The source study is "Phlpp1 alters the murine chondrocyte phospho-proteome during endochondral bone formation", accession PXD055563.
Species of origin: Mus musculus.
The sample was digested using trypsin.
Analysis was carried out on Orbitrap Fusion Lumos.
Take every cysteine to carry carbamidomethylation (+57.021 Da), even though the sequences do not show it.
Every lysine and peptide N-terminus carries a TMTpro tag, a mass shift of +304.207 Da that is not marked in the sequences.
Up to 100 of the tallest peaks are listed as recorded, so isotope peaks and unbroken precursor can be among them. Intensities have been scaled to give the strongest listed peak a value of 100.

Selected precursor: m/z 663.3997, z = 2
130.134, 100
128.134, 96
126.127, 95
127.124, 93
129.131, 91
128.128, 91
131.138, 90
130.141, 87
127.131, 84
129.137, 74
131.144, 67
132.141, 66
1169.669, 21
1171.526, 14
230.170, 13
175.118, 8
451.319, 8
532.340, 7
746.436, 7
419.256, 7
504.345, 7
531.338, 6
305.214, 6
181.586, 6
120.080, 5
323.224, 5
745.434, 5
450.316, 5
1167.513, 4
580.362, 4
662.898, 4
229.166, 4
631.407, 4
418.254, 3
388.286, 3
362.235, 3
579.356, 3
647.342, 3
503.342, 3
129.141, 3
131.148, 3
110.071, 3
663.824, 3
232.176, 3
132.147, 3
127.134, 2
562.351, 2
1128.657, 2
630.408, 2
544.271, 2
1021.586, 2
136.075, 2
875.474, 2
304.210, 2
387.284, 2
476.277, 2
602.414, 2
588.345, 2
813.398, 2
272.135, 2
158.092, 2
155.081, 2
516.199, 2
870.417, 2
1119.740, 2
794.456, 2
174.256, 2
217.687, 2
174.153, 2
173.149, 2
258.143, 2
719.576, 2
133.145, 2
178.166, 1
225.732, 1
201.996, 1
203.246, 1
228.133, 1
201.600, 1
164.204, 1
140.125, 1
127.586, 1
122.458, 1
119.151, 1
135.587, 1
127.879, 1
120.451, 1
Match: GGLVDEK - 99%
PTMs: only the fixed ones
Molecular formula: C46[13C]14H102N10[15N]4O18
Precursor error: +0.1 ppm
Cleavages seen: 6 of 6
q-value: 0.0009
Measured neutral mass: 1324.785 Da
Residues whose order the peaks leave open: none
Annotation: 126.127 reporter, 127.124 reporter, 127.131 reporter, 127.134 reporter, 128.128 reporter, 128.134 reporter, 129.131 reporter, 129.137 reporter, 129.141 reporter, 130.134 reporter, 130.141 reporter, 131.138 reporter, 131.144 reporter, 131.148 reporter, 132.141 reporter, 132.147 reporter, 133.145 reporter, 305.214 tag ion, 362.235 b1, 419.256 b2, 451.319 y1, 504.345 a3, 532.340 b3, 562.351 y2-H2O, 580.362 y2, 631.407 b4, 746.436 b5, 794.456 y4, 875.474 b6